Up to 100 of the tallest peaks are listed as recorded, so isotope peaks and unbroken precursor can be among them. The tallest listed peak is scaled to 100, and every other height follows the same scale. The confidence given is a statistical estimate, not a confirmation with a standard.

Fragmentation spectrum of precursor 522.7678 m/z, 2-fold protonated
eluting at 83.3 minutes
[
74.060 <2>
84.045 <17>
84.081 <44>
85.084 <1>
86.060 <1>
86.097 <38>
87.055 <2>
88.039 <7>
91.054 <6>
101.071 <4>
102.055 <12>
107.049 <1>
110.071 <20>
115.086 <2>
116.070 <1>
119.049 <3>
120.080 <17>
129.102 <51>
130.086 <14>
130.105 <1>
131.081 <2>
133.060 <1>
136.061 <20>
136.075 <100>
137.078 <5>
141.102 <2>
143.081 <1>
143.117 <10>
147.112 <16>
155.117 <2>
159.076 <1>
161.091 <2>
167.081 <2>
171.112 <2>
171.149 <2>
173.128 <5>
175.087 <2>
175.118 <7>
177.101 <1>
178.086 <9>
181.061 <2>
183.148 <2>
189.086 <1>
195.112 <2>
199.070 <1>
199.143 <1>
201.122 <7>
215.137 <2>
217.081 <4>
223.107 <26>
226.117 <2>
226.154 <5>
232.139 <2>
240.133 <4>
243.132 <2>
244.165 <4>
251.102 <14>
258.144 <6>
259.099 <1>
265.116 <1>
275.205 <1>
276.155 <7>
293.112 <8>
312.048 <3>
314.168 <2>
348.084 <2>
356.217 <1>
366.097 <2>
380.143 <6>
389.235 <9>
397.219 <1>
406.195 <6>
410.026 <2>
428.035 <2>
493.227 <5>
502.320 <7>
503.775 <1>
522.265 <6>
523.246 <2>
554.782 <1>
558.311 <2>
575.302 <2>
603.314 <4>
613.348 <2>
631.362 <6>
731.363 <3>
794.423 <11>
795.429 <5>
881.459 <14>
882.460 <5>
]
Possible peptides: {"YSYEIIEK": "almost certain, 99%"}
Formula: C49H73N9O16 | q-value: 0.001 | Measured neutral mass: 1043.521 Da | Termini: one end was not made by the enzyme
Fragment annotation: 84.045 is imm. E-H2O, 84.081 is imm. K-NH3, 85.084 is imm. K-NH3 iso1, 86.097 is imm. L/I, 102.055 is imm. E, 129.102 is y1-H2O, 130.086 is y1-NH3, 130.105 is y1-H2O iso1, 136.075 is imm. Y, 137.078 is imm. Y iso1, 147.112 is y1, 215.137 is int(EI-CO), 223.107 is a2, 243.132 is int(EI), 251.102 is b2, 258.144 is y2-H2O, 265.116 is int(YE-CO), 276.155 is y2, 293.112 is int(YE), 356.217 is int(EII), 380.143 is int(SYE), 389.235 is y3, 406.195 is int(YEI), 493.227 is int(SYEI), 502.320 is y4, 613.348 is y5-H2O, 631.362 is y5, 794.423 is y6, 795.429 is y6 iso1, 881.459 is y7, 882.460 is y7 iso1

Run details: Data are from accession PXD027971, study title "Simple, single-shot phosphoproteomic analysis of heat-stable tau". Species in the dataset: Macaca mulatta and Rattus norvegicus. Conditions of this sample: material: dorsolateral prefrontal cortex; time: 25.3 years of age; age group: aged; extract: heat-stable fraction, TiO2 phosphopeptide enrichment. Protease: trypsin. MS instrument: Q Exactive.